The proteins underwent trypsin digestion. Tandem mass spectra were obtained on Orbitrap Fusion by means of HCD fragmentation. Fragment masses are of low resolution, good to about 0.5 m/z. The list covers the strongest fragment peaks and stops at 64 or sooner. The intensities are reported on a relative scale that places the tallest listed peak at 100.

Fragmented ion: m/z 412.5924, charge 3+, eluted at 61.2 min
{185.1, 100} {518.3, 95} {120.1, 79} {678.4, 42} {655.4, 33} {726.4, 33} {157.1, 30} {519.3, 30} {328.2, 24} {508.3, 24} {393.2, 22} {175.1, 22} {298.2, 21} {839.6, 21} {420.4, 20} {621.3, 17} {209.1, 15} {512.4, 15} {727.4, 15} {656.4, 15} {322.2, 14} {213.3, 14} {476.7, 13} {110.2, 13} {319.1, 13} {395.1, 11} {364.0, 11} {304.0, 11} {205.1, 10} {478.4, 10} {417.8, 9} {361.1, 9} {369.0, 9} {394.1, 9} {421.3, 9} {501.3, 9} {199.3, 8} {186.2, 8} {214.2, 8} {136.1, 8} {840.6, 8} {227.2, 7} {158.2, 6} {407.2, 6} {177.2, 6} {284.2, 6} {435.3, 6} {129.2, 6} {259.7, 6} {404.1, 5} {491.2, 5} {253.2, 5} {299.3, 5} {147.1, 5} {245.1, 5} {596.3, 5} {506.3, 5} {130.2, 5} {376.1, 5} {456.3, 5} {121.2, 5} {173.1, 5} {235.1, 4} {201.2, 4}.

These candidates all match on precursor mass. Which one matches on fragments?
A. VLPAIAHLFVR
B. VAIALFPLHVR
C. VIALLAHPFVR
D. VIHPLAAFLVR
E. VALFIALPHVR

Best fit: C

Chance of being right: 0.99
Fragment matches: a2 185.1, y4 518.3, imm F 120.1, y5 655.4, y6 726.4, y4 isotope 519.3, y5 2+ 328.2, y1 175.1, y7 839.6, y7 2+ 420.4, y9 2+ 512.4, y6 isotope 727.4, y5 isotope 656.4, b2 213.3, y8 2+ 476.7, imm H 110.2, y6 2+ 364.0, y3 421.3, y4-NH3 501.3, y7 isotope 840.6, b3 284.2, y4 2+ 259.7